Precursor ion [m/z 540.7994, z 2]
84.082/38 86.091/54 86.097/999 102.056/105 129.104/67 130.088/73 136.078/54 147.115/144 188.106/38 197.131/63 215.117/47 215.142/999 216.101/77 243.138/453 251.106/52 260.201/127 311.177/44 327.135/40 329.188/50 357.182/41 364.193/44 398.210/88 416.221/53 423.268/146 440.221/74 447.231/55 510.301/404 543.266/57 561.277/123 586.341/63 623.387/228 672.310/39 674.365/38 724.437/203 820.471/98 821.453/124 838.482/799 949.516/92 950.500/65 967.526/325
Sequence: LENTISYIK
Chance of being right: 99%
Precursor error: -1.9 ppm
Matched intensity: 89%
Backbone bonds with an ion: 8 of 8
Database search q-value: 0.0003
Protein match: V-type proton ATPase subunit D (VHA-D, Q9XGM1)
Taxon: Arabidopsis thaliana
Precursor neutral mass: 1079.584 Da
Ions assigned: y1 147.115, y2 260.201, y3 423.268, y4 510.301, y5 623.387, y6 724.437, y7 838.482, y8 967.526, b2 243.138, b3 357.182, y1-18 129.104, y1-17 130.088, y7-18 820.471, y7-17 821.453, y8-18 949.516, y8-17 950.500, b4-18 440.221, a2 215.142, a3 329.188, NT-28 internal 188.106, NT internal 216.101, SY internal 251.106, ISY internal 364.193, NTIS internal 416.221, Imm-K-17 84.082, Imm-L/I 86.097, Imm-E 102.056, Imm-Y 136.078

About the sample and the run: Taxon: Arabidopsis thaliana. Conditions of this sample: genotype: DCS3 overexpression (HA tag); treatment: immunoprecipitation bait DCS3 (HA tag). The digestion used trypsin. Instrument = Orbitrap Fusion; fragmentation = HCD.